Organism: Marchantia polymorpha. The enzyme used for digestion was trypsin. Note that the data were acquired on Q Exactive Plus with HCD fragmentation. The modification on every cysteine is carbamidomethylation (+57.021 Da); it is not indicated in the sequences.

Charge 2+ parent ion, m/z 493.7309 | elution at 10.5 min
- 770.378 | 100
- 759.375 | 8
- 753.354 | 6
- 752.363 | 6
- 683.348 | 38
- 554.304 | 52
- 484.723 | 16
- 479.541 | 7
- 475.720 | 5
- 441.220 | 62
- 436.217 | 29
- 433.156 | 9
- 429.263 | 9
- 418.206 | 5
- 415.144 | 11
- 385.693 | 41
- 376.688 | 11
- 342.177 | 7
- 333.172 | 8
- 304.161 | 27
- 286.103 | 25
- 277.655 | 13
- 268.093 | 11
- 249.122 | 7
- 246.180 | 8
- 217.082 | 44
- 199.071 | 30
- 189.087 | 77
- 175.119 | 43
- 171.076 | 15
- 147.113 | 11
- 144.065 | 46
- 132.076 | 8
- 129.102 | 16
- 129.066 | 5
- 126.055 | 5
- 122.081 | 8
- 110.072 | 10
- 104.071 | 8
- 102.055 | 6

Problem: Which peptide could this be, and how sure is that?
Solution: DTSELHER
Confidence: firm
Other candidates: nothing close

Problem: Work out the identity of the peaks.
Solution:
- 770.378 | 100 y6
- 759.375 | 8 ?
- 753.354 | 6 y6-NH3
- 752.363 | 6 y6-H2O
- 683.348 | 38 y5
- 554.304 | 52 y4
- 484.723 | 16 parent-H2O 2+
- 479.541 | 7 ?
- 475.720 | 5 ?
- 441.220 | 62 y3
- 436.217 | 29 y7 2+
- 433.156 | 9 b4
- 429.263 | 9 ?
- 418.206 | 5 ?
- 415.144 | 11 b4-H2O
- 385.693 | 41 y6 2+
- 376.688 | 11 y6-H2O 2+
- 342.177 | 7 y5 2+
- 333.172 | 8 y5-H2O 2+
- 304.161 | 27 y2
- 286.103 | 25 b3-H2O
- 277.655 | 13 y4 2+
- 268.093 | 11 ?
- 249.122 | 7 ?
- 246.180 | 8 ?
- 217.082 | 44 b2
- 199.071 | 30 b2-H2O
- 189.087 | 77 a2
- 175.119 | 43 y1
- 171.076 | 15 ?
- 147.113 | 11 ?
- 144.065 | 46 ?
- 132.076 | 8 ?
- 129.102 | 16 ?
- 129.066 | 5 ?
- 126.055 | 5 ?
- 122.081 | 8 ?
- 110.072 | 10 H immonium
- 104.071 | 8 ?
- 102.055 | 6 E immonium

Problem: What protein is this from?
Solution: NAD(+) kinase (Mp_4g22570, A0AAF6BCN9), residues 868 to 875 (not unique: other genes encoding it, 1).

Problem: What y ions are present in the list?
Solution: y1, y2, y3, y4, y5, y6 and y7.

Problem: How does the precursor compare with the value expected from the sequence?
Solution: Since the calculated m/z is 493.7305, the error works out to +0.8 ppm.